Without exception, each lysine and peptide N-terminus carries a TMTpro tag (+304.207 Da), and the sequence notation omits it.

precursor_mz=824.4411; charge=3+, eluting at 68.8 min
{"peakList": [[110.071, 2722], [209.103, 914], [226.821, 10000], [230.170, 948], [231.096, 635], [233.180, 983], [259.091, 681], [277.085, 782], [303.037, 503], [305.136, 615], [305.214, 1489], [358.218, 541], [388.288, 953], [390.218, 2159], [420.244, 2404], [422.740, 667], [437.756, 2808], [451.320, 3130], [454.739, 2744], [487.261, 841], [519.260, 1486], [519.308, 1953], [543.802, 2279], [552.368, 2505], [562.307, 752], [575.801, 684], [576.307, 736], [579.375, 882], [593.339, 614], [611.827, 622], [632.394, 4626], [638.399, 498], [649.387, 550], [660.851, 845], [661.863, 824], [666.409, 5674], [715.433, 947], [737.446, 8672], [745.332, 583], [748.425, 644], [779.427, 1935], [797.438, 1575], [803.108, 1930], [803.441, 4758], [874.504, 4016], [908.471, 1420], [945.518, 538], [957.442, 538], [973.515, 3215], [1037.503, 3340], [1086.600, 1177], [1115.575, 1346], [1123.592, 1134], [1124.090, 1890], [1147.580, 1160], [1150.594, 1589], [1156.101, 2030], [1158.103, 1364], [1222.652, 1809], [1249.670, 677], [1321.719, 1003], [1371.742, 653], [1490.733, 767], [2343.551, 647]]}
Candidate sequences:
1) DVLM[Oxidation]EEIVANYHANTK, 0.99
Modified residues: oxidation on M4 | Bonds covered: 14 of 15 | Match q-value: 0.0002 | Order taken from the database: N10-Y11
Fragment ions: H immonium = 110.071 | internal HA = 209.103 | internal EE-CO = 231.096 | internal EE = 259.091 | internal M[Oxidation]E = 277.085 | tag ion = 305.214 | b1 = 420.244 | y5++ = 437.756 | y1 = 451.320 | b2 = 519.308 | y2 = 552.368 | y7++ = 576.307 | y8++ = 611.827 | b3 = 632.394 | y3-NH3 = 649.387 | y3 = 666.409 | b4-CH4SO = 715.433 | y4 = 737.446 | b4 = 779.427 | precursor-CH4SO+++ = 803.108 | precursor-CH4SO+++ 13C = 803.441 | y5 = 874.504 | b5 = 908.471 | b6-CH4SO = 973.515 | b6 = 1037.503 | b7-CH4SO = 1086.600 | b7 = 1150.594 | y8 = 1222.652 | b8 = 1249.670 | y9 = 1321.719

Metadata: Enzyme: trypsin. Run on Orbitrap Fusion Lumos.